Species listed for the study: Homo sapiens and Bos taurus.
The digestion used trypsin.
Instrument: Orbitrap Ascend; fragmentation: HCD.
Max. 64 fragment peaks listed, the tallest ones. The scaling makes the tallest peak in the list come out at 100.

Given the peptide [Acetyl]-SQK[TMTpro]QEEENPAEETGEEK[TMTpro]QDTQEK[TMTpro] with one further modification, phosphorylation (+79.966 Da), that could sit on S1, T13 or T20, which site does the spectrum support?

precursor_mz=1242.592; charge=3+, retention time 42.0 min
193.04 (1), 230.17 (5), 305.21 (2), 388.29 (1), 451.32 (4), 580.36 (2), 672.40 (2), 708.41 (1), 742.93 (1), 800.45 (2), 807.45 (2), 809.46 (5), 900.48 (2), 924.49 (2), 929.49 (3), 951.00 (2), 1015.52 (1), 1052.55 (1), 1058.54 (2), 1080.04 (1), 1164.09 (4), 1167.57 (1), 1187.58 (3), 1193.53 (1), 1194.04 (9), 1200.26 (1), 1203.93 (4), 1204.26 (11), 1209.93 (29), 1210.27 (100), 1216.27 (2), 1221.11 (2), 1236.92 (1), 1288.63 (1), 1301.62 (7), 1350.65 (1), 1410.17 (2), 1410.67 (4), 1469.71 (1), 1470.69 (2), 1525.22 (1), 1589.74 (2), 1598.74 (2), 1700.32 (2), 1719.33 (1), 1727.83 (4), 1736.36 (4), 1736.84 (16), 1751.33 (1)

So it is S1: [Acetyl]-S[Phospho]QK[TMTpro]QEEENPAEETGEEK[TMTpro]QDTQEK[TMTpro]. Ion(s) y11²⁺ at 951.00, y15²⁺ at 1164.09 and y16²⁺ at 1221.11: match for S1, no match for T13. Placement on S1 fits y4 at 809.46, y5 at 924.49 and y15²⁺ at 1164.09; placement on T20 does not.

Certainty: 99%
Assignments:
305.21 whole tag
451.32 y1
580.36 y2
672.40 b3-H3PO4
708.41 y3
742.93 y7²⁺
800.45 b4-H3PO4
807.45 y8²⁺
809.46 y4
900.48 y10²⁺
924.49 y5
929.49 b5-H3PO4
951.00 y11²⁺
1015.52 y12²⁺
1052.55 y6
1058.54 b6-H3PO4
1080.04 y13²⁺
1164.09 y15²⁺
1187.58 b7-H3PO4
1209.93 p-H3PO4³⁺
1210.27 p-H3PO4³⁺ 13C
1221.11 y16²⁺
1236.92 p-NH3³⁺
1288.63 b17-H3PO4²⁺
1301.62 b8-H3PO4
1410.17 b19-H3PO4²⁺
1410.67 b19-H3PO4²⁺ 13C
1469.71 b10-H3PO4
1598.74 b11-H3PO4